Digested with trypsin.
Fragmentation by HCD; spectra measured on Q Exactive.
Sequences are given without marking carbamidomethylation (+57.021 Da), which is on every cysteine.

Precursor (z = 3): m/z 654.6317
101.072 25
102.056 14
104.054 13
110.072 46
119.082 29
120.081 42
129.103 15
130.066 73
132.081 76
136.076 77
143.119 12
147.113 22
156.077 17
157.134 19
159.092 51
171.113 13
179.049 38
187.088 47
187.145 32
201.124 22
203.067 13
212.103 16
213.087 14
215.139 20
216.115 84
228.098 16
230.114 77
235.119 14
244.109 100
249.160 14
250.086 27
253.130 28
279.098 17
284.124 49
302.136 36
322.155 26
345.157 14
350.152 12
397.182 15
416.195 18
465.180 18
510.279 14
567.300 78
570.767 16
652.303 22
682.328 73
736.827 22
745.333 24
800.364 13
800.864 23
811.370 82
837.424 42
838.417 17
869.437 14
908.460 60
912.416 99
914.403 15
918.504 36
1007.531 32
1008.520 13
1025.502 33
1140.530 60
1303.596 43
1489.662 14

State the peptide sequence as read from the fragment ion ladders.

At charge 3+, a precursor m/z of 654.6317 gives a neutral mass of 1960.873 Da.

y ladder as read from the C-terminus, with water plus a proton (19.018) as the base:
y1 156.077: +137.059 = H
y2 253.130: +97.053 = P
y4 510.279: +257.149 = a gap that could be E + K, or R + T
y5 567.300: +57.021 = G
y6 682.328: +115.028 = D
y7 811.370: +129.042 = E
y8 912.416: +101.046 = T
y9 1025.502: +113.086 = L/I
y10 1140.530: +115.028 = D
y11 1303.596: +163.066 = Y
y12 1489.662: +186.066 = W
Between the last y ion and the whole peptide (MH+): 472.22 = a stretch that the mass alone does not identify

The b ions, taken from the N-terminus, build up from a proton (1.007):
b2 244.109: +243.102 = a gap that could be D + Q, or E + N, or G + W
b3 345.157: +101.048 = T

b 345.157 plus y 1489.662 differs from the neutral mass plus two protons by 128.07 = Q

These steps get as far as <gap 243.102>TQWYDLTEDG<gap 257.149>PH, leaving the gaps open. Read L as L or I.

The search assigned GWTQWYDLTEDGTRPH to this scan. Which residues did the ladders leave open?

- GW: calculated 243.101, observed 243.102
- TR: calculated 257.149, observed 257.149
The whole peptide comes to 1960.870 Da, against 1960.873 measured.

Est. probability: 99%
Peak identities: immonium Q at 101.07 | immonium E at 102.06 | immonium H at 110.07 | immonium Y at 136.08 | y(1) at 156.08 | immonium W at 159.09 | int(LT-CO) at 187.15 | int(TQ-H2O) at 212.10 | int(LT) at 215.14 | a(2) at 216.12 | int(TQ) at 230.11 | y(2)-H2O at 235.12 | b(2) at 244.11 | y(2) at 253.13 | int(YD) at 279.10 | int(WY-CO) at 322.16 | b(3) at 345.16 | int(WY) at 350.15 | y(7)-H2O²⁺ at 397.18 | int(WTQ) at 416.20 | int(WYD) at 465.18 | y(4) at 510.28 | y(5) at 567.30 | y(10)²⁺ at 570.77 | y(11)²⁺ at 652.30 | y(6) at 682.33 | y(12)-NH3²⁺ at 736.83 | y(12)²⁺ at 745.33 | y(13)-H2O²⁺ at 800.36 | y(13)-NH3²⁺ at 800.86 | y(7) at 811.37 | y(8) at 912.42 | y(9) at 1025.50 | y(10) at 1140.53 | y(11) at 1303.60 | y(12) at 1489.66